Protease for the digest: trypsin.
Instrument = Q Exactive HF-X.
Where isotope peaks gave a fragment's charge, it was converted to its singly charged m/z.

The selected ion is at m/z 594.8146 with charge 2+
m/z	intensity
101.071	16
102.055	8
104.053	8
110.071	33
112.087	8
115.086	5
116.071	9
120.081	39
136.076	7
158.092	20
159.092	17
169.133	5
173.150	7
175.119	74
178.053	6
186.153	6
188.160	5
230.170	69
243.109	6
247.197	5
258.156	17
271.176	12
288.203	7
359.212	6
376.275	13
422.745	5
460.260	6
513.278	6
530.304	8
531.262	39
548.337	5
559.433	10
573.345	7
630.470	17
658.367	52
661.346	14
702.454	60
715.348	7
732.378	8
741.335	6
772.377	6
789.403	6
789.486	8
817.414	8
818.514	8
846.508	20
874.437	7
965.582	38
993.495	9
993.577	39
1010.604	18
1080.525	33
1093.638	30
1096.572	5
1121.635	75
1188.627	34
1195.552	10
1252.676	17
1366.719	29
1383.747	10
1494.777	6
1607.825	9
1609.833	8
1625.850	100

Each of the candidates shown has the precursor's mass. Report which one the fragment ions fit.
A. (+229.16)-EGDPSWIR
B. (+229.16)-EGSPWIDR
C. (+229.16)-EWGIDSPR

Answer: A ((+229.16)-EGDPSWIR). Compare the matched b and y ions: 6 for A, 2 for B and 2 for C.

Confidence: fairly high
Peaks accounted for:
m/z 102.055: E immonium
m/z 112.087: R-NH3 immonium
m/z 158.092: y1-NH3
m/z 159.092: W immonium
m/z 175.119: y1
m/z 230.170: cleaved tag
m/z 271.176: y2-NH3
m/z 288.203: y2
m/z 359.212: b1
m/z 531.262: b3
m/z 658.367: y5
m/z 715.348: b5
m/z 1188.627: prec